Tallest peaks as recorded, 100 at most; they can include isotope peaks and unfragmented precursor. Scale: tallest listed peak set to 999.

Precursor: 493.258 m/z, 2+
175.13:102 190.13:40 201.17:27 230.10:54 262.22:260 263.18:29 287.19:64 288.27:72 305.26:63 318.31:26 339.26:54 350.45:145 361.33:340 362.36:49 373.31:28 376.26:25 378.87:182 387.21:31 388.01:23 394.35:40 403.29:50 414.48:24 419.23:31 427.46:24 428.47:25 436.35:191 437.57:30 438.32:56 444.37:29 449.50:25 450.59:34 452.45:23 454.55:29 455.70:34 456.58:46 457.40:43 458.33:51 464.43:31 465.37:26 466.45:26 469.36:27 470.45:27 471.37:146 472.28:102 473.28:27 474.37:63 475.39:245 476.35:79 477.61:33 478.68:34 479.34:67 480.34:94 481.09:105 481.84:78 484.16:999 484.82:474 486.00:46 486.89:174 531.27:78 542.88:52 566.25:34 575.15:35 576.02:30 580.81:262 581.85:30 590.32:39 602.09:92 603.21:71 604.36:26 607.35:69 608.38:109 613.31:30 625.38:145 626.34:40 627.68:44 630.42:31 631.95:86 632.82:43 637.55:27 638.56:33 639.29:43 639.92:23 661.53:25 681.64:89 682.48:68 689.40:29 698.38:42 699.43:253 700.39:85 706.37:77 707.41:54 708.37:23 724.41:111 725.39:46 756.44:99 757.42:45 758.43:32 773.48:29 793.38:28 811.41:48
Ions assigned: prec-H2O²⁺ at 484.16, y3 at 361.33, y2 at 262.22, y6 at 699.43, y8²⁺ at 436.35, y7²⁺ at 378.87, y4-H2O at 471.37, b7 at 625.38, y6²⁺ at 350.45, b8 at 724.41, b7-NH3 at 608.38, y1 at 175.13, y7 at 756.44, y6+i at 700.39, b8-H2O at 706.37, b7-H2O at 607.35, b4 at 287.19, b3 at 230.10, y3+i at 362.36, b9 at 811.41, b8+i at 725.39, y7+i at 757.42, b7+i at 626.34, b9-H2O at 793.38
Interpretation: GGDGPLQVSR
How sure: 0.99
Modified residues: none
Bond coverage: 6 of 9
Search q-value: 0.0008
Order not shown by the fragments: P5-Q7

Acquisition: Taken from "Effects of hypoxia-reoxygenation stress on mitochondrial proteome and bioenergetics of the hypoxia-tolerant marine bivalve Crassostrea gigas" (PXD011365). The specimen is from Magallana gigas. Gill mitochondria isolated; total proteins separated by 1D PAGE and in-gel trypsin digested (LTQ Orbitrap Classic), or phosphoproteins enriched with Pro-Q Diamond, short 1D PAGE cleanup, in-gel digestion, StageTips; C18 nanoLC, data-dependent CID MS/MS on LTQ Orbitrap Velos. The sample: material: gill mitochondria; extract: phosphoprotein-enriched mitochondrial proteins. Digested with trypsin. Fragment masses are of low resolution, good to about 0.5 m/z.